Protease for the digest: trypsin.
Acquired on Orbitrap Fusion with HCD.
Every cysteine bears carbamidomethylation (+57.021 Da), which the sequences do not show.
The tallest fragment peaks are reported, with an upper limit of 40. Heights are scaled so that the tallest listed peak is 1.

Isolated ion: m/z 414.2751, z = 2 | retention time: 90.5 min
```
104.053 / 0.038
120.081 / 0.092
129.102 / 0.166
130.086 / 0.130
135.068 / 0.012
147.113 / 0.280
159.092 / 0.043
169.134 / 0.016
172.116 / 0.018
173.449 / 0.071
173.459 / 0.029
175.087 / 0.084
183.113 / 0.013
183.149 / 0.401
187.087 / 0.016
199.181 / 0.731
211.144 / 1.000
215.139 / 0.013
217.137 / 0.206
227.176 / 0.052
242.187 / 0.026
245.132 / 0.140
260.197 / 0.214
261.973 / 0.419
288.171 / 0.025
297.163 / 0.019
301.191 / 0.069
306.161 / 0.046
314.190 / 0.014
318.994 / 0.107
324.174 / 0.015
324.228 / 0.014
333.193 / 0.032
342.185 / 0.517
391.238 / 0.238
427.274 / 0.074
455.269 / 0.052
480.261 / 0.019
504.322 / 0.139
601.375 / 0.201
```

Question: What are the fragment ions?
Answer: 147.113: y(1) | 260.197: y(2) | 391.238: y(3) | 504.322: y(4) | 601.375: y(5) | 301.191: y(5)++ | 227.176: b(2) | 324.228: b(3) | 129.102: y(1)-H2O | 130.086: y(1)-NH3 | 242.187: y(2)-H2O | 199.181: a(2) | 342.185: internal PLM | 455.269: internal IPLM | 104.053: imm. M

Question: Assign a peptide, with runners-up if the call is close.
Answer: LIPLMIK
Certainty: 95%

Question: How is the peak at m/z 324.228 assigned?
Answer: The peak at m/z 324.228 is assigned to b(3), which represents the first 3 residues (LIP), charge 1+.